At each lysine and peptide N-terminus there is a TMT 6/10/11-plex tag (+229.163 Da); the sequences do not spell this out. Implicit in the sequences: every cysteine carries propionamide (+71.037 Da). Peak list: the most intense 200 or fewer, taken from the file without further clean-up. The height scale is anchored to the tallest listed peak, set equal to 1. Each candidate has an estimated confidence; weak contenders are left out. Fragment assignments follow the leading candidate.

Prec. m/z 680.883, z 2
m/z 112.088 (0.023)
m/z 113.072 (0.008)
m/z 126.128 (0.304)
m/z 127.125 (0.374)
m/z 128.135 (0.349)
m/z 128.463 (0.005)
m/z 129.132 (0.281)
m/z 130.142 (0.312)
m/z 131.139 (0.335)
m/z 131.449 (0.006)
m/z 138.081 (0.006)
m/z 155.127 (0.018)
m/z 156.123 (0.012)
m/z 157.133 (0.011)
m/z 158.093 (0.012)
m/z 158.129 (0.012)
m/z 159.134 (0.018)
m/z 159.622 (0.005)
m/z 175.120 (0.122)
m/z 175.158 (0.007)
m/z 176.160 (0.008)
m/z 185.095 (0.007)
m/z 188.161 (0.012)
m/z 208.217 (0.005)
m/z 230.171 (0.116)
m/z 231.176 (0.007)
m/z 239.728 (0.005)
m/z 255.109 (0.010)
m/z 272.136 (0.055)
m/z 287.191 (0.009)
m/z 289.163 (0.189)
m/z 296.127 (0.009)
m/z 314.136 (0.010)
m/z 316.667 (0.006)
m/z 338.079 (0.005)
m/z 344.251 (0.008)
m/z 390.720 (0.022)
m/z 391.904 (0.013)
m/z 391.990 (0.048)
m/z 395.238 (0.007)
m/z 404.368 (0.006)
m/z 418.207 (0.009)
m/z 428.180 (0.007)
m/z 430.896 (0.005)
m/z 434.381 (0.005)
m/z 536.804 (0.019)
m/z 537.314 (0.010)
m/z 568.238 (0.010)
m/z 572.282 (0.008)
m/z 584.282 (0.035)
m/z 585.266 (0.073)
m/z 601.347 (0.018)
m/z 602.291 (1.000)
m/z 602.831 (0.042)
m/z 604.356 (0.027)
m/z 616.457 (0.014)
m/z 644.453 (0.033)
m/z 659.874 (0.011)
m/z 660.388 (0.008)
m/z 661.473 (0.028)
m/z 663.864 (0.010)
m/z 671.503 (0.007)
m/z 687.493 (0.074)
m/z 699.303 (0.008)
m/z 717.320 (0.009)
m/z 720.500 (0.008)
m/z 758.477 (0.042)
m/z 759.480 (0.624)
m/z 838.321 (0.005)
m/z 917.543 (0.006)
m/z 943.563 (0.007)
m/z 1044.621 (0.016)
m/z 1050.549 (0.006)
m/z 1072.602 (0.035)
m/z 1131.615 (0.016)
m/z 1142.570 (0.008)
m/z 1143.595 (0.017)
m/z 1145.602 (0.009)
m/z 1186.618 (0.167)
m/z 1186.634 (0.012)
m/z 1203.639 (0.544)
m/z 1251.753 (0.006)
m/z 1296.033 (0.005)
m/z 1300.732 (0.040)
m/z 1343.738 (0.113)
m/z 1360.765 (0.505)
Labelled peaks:
175.120 y1+ +R
289.163 y2+ +N
418.207 y3+ +E
602.291 y5+ +PS
717.320 y6+ +D
287.191 b1+ +G
644.453 b2+ +K
759.480 b3+ +D
943.563 b5+ +PS
1072.602 b6+ +E
536.804 b6++
158.093 y1-NH3+
272.136 y2-NH3+
584.282 y5-H2O+
585.266 y5-NH3+
699.303 y6-H2O+
616.457 a2+
1360.765 prec+
185.095 internal PS
296.127 internal PSE-H2O
314.136 internal PSE
428.180 internal PSEN
112.088 R-NH3 immonium
230.171 intact tag
126.128 reporter ion
127.125 reporter ion
128.135 reporter ion
129.132 reporter ion
130.142 reporter ion
131.139 reporter ion
231.176 intact tag isotope
Leading candidate: GKDPSENR 0.90
Modified residues: only the fixed ones
Elemental formula: C51[13C]8H99N15[15N]2O19
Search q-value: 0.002
Protein match: Band 4.1-like protein 2 (Epb41l2, O70318)
Location: 64-71
Observed mass: 1359.751 Da
Residues the ladder does not order: P4-S5

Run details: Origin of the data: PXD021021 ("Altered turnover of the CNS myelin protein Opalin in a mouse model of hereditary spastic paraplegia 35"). This sample is of Mus musculus origin. Conditions of this sample: material: brain myelin; mixed conditions: wild type and FA2H knockout at 6, 13 and 17 months. Enzymatic digestion was performed using trypsin. The data come from LTQ Orbitrap Velos. Multiply charged fragments may be listed at their singly charged m/z, since the data were charge-deconvoluted.